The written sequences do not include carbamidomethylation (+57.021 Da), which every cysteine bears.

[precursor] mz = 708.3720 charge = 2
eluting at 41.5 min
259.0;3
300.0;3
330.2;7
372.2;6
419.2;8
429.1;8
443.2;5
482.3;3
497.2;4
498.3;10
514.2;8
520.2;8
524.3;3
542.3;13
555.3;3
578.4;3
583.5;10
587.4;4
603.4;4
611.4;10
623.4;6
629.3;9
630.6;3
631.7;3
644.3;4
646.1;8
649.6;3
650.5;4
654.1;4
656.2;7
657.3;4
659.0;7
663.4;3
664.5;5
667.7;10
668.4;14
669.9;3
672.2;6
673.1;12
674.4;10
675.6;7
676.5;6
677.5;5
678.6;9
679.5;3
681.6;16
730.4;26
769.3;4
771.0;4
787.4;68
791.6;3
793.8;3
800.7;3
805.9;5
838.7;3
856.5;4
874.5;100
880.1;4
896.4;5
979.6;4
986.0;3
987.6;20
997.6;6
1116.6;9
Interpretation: VAEEISGPLTSANK
Conf.: confident
Mods: none; Chemical formula: C60H102N16O23; Monoisotopic mass: 1414.7304 Da; Error: -0.7 ppm; Intensity explained: 58%; Cleavages seen: 8 of 13; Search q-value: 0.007; Stretches of unproven order: V1-A2, P8-L9, S11-K14
Peaks accounted for:
y9: 874.5
y8: 787.4
y7: 730.4
y10: 987.6
b7-H2O: 668.4
b5: 542.3
b6-H2O: 611.4
b6: 629.3
y11: 1116.6
y5: 520.2
y4: 419.2
a5: 514.2
b4: 429.1
y12++: 623.4
b10: 997.6
b9: 896.4
y9-H2O: 856.5
b10-H2O: 979.6
b5-H2O: 524.3

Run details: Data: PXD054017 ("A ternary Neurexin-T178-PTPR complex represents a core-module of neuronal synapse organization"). Species in the dataset: Mus musculus and Rattus norvegicus. Conditions of this sample: material: brain membrane fraction; treatment: affinity purification with anti-TAFA2; method: Orbitrap Elite, CID top10. Peptides were produced with trypsin as the protease. Fragment ions were generated by CID. Fragments were measured at unit resolution, so match them within 0.5 m/z.